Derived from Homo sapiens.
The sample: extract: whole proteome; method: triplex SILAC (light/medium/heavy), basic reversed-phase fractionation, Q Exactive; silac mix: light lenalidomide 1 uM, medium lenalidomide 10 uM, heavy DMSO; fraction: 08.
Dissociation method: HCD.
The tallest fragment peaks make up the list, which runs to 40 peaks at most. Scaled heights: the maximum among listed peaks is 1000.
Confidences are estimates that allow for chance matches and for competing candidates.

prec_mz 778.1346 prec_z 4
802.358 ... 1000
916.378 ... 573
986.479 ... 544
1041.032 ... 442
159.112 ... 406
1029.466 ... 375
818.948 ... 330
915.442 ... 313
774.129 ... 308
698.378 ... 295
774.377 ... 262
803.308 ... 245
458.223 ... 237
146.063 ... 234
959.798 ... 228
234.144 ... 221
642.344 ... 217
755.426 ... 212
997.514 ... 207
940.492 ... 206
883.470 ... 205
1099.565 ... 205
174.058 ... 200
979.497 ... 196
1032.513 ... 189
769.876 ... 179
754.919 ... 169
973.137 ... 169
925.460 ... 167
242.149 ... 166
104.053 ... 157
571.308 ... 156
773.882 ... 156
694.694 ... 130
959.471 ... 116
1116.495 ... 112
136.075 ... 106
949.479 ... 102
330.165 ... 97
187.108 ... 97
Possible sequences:
  (ac)-MDDQRDLISNNEQLPMLGRRPGAPESK (90%)
Calculated mass: 3108.5081 Da
Protein match: HLA class II histocompatibility antigen gamma chain (CD74, P04233)
Protein's organism: Homo sapiens
Order taken from the database: D2-L7, P15-E25, S26-K27
Labelled peaks:
234.144 y2
698.378 y13 2+
754.919 y14 2+
818.948 y15 2+
883.470 y16 2+
940.492 y17 2+
997.514 y18 2+
1041.032 y19 2+
979.497 y26 3+
174.058 b1
916.378 b7
1029.466 b8
1116.495 b9
959.471 b25 3+
1032.513 y19-NH3 2+
146.063 a1
773.882 parent-NH3 4+
242.149 QL internal
104.053 imm. M
755.426 y14 2+ isotope
774.129 parent-NH3 4+ isotope
774.377 parent-NH3 4+ 2nd isotope
959.798 b25 3+ isotope